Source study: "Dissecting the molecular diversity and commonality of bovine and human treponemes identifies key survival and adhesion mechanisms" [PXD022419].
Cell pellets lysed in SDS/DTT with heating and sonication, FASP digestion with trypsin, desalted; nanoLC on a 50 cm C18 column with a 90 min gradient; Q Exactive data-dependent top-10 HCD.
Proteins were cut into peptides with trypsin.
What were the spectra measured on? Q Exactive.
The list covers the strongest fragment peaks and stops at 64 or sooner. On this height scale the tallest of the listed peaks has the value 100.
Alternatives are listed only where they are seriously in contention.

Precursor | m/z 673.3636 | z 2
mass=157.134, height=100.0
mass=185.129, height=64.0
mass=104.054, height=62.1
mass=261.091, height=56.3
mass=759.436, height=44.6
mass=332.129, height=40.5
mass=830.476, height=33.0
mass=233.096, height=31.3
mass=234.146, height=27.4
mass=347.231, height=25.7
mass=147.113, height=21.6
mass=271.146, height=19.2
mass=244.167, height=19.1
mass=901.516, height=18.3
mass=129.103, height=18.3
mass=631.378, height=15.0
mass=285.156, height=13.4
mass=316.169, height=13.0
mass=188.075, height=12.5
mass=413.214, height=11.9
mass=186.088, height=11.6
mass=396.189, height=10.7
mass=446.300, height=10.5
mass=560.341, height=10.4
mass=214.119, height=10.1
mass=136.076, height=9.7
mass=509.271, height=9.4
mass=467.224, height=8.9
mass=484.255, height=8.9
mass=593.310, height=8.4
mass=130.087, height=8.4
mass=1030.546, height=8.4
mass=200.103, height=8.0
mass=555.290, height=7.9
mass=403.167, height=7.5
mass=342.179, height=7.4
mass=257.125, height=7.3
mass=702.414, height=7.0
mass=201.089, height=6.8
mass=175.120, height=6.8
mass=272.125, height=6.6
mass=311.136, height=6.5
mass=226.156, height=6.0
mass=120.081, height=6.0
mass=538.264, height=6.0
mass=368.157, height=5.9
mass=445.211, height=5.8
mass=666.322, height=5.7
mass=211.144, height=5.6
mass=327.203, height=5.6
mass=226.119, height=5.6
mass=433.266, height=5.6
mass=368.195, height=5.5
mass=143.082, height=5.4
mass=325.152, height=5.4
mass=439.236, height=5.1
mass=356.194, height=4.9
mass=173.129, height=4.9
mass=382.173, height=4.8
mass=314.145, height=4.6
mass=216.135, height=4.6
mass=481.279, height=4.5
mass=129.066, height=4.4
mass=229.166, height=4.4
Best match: AIMEAAGAANVLSK - high
Chemical formula: C57H100N16O19S | Calculated monoisotopic mass: 1344.7071 Da | Matched intensity: 76% | Bond coverage: 12 of 13 | Source protein: Small ribosomal subunit protein uS5 (rpsE, A0AA87NSF2) | Protein positions: 120-133 | Observed mass: 1344.713 Da
Marked peaks: {"y1": 147.11, "y2": 234.15, "y3": 347.23, "y4": 446.30, "y5": 560.34, "y6": 631.38, "y7": 702.41, "y8": 759.44, "y9": 830.48, "y10": 901.52, "y11": 1030.55, "b2": 185.13, "b3": 316.17, "b4": 445.21, "y1-H2O": 129.10, "y1-NH3": 130.09, "y2-H2O": 216.14, "a2": 157.13, "internal AG": 129.07, "internal AA": 143.08, "internal AN": 186.09, "internal AAG": 200.10, "internal EA": 201.09, "internal NV": 214.12, "internal ME-CO": 233.10, "internal AAN": 257.13, "internal ME": 261.09, "internal EAA": 272.13, "internal ANV": 285.16, "internal GAAN": 314.15, "internal NVL": 327.20, "internal MEA": 332.13, "internal AANV": 356.19, "internal MEAA": 403.17, "immonium M": 104.05}